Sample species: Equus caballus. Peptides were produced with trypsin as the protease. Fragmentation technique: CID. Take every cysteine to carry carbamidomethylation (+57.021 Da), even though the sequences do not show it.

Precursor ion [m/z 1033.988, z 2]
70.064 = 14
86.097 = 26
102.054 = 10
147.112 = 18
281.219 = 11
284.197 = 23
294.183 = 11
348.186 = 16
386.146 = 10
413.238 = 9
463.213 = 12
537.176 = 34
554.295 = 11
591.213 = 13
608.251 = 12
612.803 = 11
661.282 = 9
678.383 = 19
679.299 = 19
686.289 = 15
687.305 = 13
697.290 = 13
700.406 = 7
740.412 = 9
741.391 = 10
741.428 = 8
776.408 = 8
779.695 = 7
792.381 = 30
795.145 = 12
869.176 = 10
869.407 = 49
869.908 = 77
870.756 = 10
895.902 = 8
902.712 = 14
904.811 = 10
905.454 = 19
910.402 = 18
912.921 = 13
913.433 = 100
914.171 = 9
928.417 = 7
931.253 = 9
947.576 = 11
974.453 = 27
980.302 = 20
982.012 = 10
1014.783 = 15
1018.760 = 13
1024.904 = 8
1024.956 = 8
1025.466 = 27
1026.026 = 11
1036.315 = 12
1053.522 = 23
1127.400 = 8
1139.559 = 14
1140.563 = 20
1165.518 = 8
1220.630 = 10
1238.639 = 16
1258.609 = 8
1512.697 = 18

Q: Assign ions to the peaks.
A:
147.112  y(1) +K
348.186  y(4) +GSG
463.213  y(5) +D
905.454  y(9)
1139.559  y(11) +SF
1512.697  y(14) +CNV
869.407  y(16)++ +PQ
912.921  y(17)++ +S
928.417  b(8)
661.282  y(7)-H2O
697.290  b(6)-H2O
910.402  b(8)-H2O
102.054  a(1)
1025.466  parent-NH3++
386.146  PQC internal
686.289  PQCNVS internal
70.064  P immonium
86.097  L/I immonium
869.908  y(16)++ iso1

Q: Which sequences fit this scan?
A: ELSPQCNVSFLLSEDGSGK
How sure: 0.99

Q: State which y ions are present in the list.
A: y1, y4, y5, y9, y11, y14, y16 and y17.

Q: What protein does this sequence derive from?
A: hexokinase (HK1, A0A5F5PLX4), residues 902 to 920.

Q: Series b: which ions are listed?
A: b8.

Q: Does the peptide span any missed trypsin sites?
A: Missed cleavages: none.